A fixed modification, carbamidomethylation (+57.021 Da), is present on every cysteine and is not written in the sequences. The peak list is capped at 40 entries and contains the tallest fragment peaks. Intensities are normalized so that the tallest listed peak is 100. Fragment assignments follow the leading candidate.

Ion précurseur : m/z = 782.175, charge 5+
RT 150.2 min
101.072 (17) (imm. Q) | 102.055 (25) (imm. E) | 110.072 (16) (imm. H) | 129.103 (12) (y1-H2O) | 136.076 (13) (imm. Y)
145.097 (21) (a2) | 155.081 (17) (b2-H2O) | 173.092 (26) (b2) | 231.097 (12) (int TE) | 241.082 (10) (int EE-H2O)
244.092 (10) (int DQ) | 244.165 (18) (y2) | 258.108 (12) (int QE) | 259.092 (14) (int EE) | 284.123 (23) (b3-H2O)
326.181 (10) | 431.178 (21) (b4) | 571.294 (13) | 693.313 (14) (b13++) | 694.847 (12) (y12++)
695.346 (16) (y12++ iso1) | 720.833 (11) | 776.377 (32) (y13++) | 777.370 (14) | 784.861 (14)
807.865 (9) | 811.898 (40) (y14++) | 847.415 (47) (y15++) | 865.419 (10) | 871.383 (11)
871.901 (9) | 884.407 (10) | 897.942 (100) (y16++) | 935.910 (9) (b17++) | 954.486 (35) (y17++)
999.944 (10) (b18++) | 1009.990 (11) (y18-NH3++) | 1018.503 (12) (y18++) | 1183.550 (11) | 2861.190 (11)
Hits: {"ATEEPEDVRSEAALDQEQITAAYSVEHNQLEAHPK as its M+1 isotope": "85%", "none of these": "15%"}
Intensity explained: 82%
Observed mass: 3905.839 Da (M+1 peak)
Order not fixed by the main ion series: A1-T2, P5-A13, L14-E17, S24-H33, P34-K35

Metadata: The sample derives from Homo sapiens. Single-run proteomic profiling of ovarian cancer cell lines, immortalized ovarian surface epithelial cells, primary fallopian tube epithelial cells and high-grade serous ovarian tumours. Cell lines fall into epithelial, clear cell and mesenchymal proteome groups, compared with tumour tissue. Sample details: material: cell line; strain: TOV112DR. Digestion was done with trypsin. Fragmentation | HCD.